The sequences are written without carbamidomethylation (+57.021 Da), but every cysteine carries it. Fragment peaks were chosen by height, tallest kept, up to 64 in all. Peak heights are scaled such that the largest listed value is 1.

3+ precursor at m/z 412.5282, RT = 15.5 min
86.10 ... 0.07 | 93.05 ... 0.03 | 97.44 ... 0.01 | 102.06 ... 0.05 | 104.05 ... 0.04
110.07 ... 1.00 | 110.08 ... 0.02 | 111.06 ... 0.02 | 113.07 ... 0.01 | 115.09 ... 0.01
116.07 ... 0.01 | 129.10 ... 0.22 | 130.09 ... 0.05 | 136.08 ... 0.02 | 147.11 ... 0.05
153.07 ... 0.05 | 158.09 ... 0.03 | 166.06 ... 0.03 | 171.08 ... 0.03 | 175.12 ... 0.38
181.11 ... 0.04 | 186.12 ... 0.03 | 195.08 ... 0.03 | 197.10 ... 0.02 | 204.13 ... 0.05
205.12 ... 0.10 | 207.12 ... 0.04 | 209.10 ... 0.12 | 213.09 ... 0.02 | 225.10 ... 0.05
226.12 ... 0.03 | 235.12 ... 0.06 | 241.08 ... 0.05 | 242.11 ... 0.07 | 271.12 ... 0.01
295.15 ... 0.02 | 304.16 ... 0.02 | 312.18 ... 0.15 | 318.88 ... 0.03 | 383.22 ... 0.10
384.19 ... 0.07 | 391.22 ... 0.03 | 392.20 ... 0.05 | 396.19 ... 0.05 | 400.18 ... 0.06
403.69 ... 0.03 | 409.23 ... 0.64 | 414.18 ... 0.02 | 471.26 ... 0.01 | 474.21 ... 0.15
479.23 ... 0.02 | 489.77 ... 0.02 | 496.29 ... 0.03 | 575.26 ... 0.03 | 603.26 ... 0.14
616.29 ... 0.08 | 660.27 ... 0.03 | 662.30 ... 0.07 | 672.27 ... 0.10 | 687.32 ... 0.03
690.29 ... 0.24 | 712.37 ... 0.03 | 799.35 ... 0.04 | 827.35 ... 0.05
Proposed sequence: MRADESHPHR
Confidence: 99%
From protein: Myotubularin-related protein 5 (Sbf1, Q6ZPE2) | Location: 453-462 | Stretches of unproven order: M1-D4
Peaks accounted for: [(102.06, "imm(E)"), (104.05, "imm(M)"), (110.07, "imm(H)"), (158.09, "y1-NH3"), (175.12, "y1"), (197.10, "internal-SH-CO"), (205.12, "y3++"), (207.12, "internal-HP-CO"), (225.10, "internal-SH"), (235.12, "internal-HP"), (271.12, "b2-NH3"), (295.15, "y2-NH3"), (312.18, "y2"), (391.22, "y3-H2O"), (392.20, "y3-NH3"), (409.23, "y3"), (414.18, "b7++"), (474.21, "b4"), (603.26, "b5"), (662.30, "a6"), (672.27, "b6-H2O"), (690.29, "b6"), (799.35, "a7"), (827.35, "b7")]

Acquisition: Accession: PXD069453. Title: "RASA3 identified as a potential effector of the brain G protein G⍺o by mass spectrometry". Material from Mus musculus was analysed. Sample conditions: material: whole brain lysate immunoprecipitate; treatment: anti-Gαo IP, GTPγS; dose: 100 µM nucleotide; extract: gel plug in-gel tryptic digest. For digestion, trypsin was used. Fragmentation was carried out by HCD, with Q Exactive Plus as the instrument.